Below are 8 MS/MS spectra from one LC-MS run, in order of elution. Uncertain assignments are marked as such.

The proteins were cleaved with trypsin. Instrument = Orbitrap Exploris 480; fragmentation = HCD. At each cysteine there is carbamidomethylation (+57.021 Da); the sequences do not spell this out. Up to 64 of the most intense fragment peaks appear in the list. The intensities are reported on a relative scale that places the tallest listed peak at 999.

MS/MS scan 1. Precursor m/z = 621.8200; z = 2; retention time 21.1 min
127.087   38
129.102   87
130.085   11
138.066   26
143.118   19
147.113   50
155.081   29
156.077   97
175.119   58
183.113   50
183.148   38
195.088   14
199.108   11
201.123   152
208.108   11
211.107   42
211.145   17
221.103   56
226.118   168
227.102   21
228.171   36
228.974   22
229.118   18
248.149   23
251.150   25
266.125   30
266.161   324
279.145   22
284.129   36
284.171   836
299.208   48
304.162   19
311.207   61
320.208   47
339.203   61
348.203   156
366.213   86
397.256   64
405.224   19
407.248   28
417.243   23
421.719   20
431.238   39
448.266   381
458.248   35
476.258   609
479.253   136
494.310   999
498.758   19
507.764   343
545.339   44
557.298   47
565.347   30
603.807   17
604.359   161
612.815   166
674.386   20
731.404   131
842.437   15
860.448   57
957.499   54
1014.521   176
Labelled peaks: nothing assigned
Suggested sequence: unidentified
Precursor neutral mass: 1241.625 Da

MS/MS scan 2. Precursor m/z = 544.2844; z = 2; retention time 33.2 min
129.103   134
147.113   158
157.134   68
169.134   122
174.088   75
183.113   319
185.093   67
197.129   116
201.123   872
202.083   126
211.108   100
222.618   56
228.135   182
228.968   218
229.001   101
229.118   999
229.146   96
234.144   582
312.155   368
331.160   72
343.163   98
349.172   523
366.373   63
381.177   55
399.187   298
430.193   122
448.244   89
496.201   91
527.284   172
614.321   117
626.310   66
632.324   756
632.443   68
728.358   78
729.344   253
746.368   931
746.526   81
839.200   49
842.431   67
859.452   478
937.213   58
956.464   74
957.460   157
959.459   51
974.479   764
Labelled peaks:
* 129.103 = y1-H2O
* 147.113 = y1
* 169.134 = int. PV-CO
* 174.088 = int. NS-CO
* 185.093 = int. SP
* 197.129 = int. PV
* 201.123 = a2
* 202.083 = int. NS
* 211.108 = b2-H2O
* 228.135 = int. IN
* 229.118 = b2
* 234.144 = y2
* 312.155 = int. PVD
* 331.160 = y3-H2O
* 343.163 = int. DIN
* 349.172 = y3
* 399.187 = int. SPVD
* 430.193 = int. DINS
* 448.244 = y4
* 527.284 = y5-H2O
* 632.324 = y6
* 728.358 = y7-H2O
* 729.344 = y7-NH3
* 746.368 = y7
* 842.431 = y8-NH3
* 859.452 = y8
* 956.464 = y9-H2O
* 957.460 = y9-NH3
* 974.479 = y9
Suggested sequence: IDINSPVDSK (prob. 99%)
Explained intensity: 85%
Precursor neutral mass: 1086.554 Da

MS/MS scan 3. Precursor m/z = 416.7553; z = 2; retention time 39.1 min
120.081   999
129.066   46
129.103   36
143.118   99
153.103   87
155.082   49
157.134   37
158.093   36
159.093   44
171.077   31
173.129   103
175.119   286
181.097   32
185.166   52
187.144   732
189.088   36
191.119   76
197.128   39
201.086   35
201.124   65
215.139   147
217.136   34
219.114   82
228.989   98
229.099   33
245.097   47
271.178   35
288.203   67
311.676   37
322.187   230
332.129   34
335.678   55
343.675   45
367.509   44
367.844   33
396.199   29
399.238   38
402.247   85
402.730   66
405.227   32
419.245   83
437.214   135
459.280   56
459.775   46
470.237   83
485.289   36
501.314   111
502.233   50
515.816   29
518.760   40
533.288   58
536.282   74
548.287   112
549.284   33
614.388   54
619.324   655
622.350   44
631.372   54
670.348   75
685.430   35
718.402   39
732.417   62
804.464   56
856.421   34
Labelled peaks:
* 120.081 = F immonium
* 158.093 = y1-NH3
* 175.119 = y1
* 191.119 = a2
* 219.114 = b2
* 402.247 = y4
* 501.314 = y5
* 614.388 = y6
* 685.430 = y7
Suggested sequence: FAIVGAVR (prob. 80%)
Precursor neutral mass: 831.496 Da
Another precursor seems to contribute: FPM[Oxidation]WHQMVR/3 at m/z 416.53, with y3 405.227, y4 533.288, y5 670.348, y6 856.421

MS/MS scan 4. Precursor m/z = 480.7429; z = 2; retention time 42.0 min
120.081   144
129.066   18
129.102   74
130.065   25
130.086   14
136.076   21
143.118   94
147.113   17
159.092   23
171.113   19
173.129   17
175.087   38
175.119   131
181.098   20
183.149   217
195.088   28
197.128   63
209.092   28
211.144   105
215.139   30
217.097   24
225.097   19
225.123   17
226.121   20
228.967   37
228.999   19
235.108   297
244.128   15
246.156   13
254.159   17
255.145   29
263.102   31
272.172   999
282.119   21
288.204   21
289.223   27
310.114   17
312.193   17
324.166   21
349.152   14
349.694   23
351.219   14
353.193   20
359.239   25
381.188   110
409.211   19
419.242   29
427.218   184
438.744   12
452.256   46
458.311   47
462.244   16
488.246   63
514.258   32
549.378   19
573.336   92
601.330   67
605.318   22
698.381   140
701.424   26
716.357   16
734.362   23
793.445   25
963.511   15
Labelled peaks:
* 120.081 = F immonium
* 175.119 = y1
* 183.149 = int. PI-CO
* 197.128 = int. IT-H2O
* 211.144 = int. PI
* 215.139 = int. IT
* 235.108 = a2
* 254.159 = y2-H2O
* 255.145 = y2-NH3
* 263.102 = b2
* 272.172 = y2
* 312.193 = int. PIT
* 349.694 = y6^2
* 427.218 = int. PITD
* 488.246 = y4
* 601.330 = y5
* 698.381 = y6
Suggested sequence: DFPITDPR (prob. 80%)
Precursor neutral mass: 959.471 Da

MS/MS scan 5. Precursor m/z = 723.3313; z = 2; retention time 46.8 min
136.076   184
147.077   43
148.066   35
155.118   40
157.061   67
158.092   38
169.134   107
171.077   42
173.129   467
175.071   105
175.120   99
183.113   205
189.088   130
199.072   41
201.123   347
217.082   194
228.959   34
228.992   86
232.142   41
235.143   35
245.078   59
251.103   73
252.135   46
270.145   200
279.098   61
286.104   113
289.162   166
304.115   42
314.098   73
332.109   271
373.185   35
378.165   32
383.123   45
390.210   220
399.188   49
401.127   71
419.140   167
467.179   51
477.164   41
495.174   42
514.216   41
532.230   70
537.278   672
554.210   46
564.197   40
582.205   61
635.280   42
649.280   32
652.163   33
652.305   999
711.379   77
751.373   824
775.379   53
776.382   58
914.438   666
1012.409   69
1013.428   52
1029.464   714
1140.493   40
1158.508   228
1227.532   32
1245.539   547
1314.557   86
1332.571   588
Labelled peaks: nothing assigned
Suggested sequence: no confident match
Precursor neutral mass: 1444.648 Da

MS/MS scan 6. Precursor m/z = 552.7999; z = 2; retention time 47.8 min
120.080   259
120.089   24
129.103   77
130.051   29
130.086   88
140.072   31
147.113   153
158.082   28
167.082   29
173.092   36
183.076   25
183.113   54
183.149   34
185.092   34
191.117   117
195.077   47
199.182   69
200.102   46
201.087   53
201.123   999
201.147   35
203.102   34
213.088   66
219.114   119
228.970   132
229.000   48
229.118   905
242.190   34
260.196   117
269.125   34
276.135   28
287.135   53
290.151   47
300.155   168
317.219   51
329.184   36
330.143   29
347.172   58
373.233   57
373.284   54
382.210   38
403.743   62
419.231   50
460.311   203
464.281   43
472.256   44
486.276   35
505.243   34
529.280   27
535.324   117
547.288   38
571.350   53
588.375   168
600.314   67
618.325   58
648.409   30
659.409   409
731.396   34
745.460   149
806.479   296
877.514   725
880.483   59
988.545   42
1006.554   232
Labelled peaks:
* 120.080 = F immonium
* 129.103 = y1-H2O
* 130.086 = y1-NH3
* 147.113 = y1
* 203.102 = a2
* 213.088 = b2-H2O
* 260.196 = y2
* 317.219 = y3
* 373.233 = y7^2
* 464.281 = y4
* 535.324 = y5
* 648.409 = y6
* 745.460 = y7
Suggested sequence: ETEPIAFGLK (prob. 98%)
Explained intensity: 17%
Precursor neutral mass: 1103.585 Da
Another precursor seems to contribute: VEAFAQSLLK/2 at m/z 553.32, with b2 229.118, b3 300.155, y3 373.284, y4 460.311, y5 588.375, y6 659.409, y7 806.479, y8 877.514, y9 1006.554

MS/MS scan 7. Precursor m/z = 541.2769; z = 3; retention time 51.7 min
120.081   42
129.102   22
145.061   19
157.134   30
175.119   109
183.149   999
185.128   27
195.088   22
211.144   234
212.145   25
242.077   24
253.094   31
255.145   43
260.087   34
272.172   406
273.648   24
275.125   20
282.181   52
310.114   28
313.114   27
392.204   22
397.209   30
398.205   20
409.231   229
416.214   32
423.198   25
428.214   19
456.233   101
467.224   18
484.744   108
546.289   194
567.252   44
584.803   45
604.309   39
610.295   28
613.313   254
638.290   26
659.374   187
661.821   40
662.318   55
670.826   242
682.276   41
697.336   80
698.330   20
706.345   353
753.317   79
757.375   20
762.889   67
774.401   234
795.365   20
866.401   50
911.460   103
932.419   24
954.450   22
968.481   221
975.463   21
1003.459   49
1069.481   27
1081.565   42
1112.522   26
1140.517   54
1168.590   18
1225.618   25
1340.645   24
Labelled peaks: nothing assigned
Suggested sequence: none found
Precursor neutral mass: 1620.809 Da

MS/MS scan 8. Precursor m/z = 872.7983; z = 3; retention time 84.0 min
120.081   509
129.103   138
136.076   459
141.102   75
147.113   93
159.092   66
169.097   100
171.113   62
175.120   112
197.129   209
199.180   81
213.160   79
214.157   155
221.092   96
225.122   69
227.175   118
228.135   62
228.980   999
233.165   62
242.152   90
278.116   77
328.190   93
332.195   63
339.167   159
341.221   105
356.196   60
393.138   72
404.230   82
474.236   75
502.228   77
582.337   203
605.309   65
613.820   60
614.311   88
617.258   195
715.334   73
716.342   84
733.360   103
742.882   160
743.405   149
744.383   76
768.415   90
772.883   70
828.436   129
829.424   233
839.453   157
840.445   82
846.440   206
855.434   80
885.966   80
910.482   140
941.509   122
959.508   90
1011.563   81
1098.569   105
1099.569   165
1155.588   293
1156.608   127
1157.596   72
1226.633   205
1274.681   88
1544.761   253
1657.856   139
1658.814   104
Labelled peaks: nothing assigned
Suggested sequence: no reliable match
Precursor neutral mass: 2615.373 Da